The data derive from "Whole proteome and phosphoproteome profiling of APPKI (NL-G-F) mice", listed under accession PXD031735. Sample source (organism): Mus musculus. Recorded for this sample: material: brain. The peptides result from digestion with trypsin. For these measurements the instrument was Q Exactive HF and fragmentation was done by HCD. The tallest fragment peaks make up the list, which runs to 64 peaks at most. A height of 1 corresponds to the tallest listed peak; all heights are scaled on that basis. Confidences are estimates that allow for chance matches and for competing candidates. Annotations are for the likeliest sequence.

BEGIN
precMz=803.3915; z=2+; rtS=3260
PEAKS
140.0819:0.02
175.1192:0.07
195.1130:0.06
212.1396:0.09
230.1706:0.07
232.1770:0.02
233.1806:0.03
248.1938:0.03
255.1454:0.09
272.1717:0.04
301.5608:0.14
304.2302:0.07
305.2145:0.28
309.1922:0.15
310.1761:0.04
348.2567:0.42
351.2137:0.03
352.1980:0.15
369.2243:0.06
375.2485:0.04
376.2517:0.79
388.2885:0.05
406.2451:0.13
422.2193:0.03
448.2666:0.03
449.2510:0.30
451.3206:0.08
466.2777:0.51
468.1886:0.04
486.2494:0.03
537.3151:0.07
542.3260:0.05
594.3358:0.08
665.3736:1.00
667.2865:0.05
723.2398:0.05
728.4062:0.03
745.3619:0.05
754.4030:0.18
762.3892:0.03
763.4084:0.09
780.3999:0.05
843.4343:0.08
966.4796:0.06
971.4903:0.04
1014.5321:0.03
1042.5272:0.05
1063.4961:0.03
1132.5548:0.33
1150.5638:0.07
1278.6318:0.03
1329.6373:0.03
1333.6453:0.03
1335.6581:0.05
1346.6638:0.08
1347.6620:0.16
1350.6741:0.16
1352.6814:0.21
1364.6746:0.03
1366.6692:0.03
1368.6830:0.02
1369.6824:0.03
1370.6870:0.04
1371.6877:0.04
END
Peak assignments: 175.12 (y_1) | 272.17 (y_2) | 369.22 (y_3) | 466.28 (y_4) | 537.32 (y_5) | 594.34 (y_6) | 665.37 (y_7) | 780.40 (y_8) | 966.48 (y_9) | 376.25 (b_1) | 255.15 (y_2-NH3) | 351.21 (y_3-H2O) | 352.20 (y_3-NH3) | 448.27 (y_4-H2O) | 449.25 (y_4-NH3) | 762.39 (y_8-H2O) | 1132.55 (y_11-H3PO4) | 542.33 (b_3-H3PO4) | 728.41 (b_4-H3PO4) | 843.43 (b_5-H3PO4) | 971.49 (b_7-H3PO4) | 1042.53 (b_8-H3PO4) | 348.26 (a_1) | 754.40 (parent-H3PO4^2) | 195.11 (internal PP) | 305.21 (whole tag)
Potential peptides:
1. (+304.21)-APS(+79.97)WDAGAPPPR, probability 99%
Chemical formula: C63[13C]7H106N17[15N]2O22P
Monoisotopic mass: 1604.7673 Da
Precursor mass error: +0.7 ppm
Cleavages seen: 10 of 11
Protein: G protein-regulated inducer of neurite outgrowth 1 (Gprin1, Q3UNH4)
Measured neutral mass: 1604.768 Da
Order not fixed by the main ion series: P2-S3